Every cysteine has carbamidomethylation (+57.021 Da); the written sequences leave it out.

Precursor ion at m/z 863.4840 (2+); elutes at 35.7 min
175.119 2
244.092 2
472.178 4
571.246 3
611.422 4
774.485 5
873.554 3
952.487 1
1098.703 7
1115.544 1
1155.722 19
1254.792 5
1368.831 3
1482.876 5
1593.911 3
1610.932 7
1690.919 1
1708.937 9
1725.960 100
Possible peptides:
- DQNNVGPKVYPIILR (0.99)
Modifications: none; Theoretical neutral mass: 1724.9574 Da; Precursor error: -2.3 ppm; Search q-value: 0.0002; Measured neutral mass: 1724.953 Da
Peak annotations:
175.119 2 (y1)
244.092 2 (b2)
472.178 4 (b4)
571.246 3 (b5)
611.422 4 (y5)
774.485 5 (y6)
873.554 3 (y7)
952.487 1 (b9)
1098.703 7 (y9)
1115.544 1 (b10)
1155.722 19 (y10)
1254.792 5 (y11)
1368.831 3 (y12)
1482.876 5 (y13)
1593.911 3 (y14-NH3)
1610.932 7 (y14)
1690.919 1 (?)
1708.937 9 (?)
1725.960 100 (precursor)

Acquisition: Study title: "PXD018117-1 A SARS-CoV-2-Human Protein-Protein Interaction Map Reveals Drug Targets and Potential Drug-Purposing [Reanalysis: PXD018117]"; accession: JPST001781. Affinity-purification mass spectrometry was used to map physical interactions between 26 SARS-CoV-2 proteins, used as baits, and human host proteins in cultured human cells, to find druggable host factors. Proteins were subjected to digestion with trypsin. Measurements were performed with Q Exactive Plus as the instrument.